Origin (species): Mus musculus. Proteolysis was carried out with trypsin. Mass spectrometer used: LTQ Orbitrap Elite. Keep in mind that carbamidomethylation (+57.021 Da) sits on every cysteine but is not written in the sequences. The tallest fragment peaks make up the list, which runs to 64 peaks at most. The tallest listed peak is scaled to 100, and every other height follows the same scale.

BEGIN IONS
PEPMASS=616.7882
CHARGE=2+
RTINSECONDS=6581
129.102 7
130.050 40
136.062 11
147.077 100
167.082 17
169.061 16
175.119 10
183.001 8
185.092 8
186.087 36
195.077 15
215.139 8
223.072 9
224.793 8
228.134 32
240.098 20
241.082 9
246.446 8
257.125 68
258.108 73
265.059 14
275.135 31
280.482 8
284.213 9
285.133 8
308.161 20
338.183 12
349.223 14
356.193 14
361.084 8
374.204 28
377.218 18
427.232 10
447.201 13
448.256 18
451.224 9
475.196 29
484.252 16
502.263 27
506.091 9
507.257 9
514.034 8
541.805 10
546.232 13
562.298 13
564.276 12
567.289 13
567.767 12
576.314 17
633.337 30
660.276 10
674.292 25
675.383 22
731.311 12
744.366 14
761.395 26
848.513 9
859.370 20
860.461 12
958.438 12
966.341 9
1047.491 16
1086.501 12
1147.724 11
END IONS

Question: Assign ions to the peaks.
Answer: 130.050 -> y1-NH3, 147.077 -> y1, 169.061 -> b2-NH3, 186.087 -> b2, 228.134 -> int. QV, 257.125 -> y2-H2O, 258.108 -> y2-NH3, 265.059 -> int. PS(ph), 275.135 -> y2, 356.193 -> y3-H2O, 374.204 -> y3, 427.232 -> int. AQVQ, 475.196 -> int. PS(ph)PL, 484.252 -> y4-H2O, 502.263 -> y4, 546.232 -> int. PS(ph)PLA, 562.298 -> b6-H3PO4, 633.337 -> b7-H3PO4, 660.276 -> b6, 674.292 -> int. PS(ph)PLAQ, 731.311 -> b7, 761.395 -> b8-H3PO4, 859.370 -> b8, 860.461 -> b9-H3PO4, 958.438 -> b9, 1047.491 -> y9, 1086.501 -> b10

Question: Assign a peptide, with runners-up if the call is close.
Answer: GQPS(ph)PLAQVQQ - 99%